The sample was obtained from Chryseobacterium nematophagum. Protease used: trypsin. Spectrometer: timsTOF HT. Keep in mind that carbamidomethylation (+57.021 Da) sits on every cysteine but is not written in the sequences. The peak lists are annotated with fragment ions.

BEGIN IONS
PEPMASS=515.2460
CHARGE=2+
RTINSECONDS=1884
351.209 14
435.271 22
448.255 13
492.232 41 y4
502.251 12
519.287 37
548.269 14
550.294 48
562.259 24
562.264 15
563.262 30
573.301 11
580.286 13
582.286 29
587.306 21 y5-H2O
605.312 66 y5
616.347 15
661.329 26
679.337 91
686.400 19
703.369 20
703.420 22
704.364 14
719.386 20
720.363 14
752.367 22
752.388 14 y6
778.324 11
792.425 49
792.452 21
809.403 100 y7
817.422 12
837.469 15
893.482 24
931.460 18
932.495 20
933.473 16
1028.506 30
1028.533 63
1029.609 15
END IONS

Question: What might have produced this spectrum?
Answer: GYGFITEDK
Reliability: 0.99
Likely also present: HAEKNATIEDFIR/3 at m/z 515.27, with y3 435.271, y4 550.294, b5 580.286, y5 679.337, b7 752.367, y6 792.425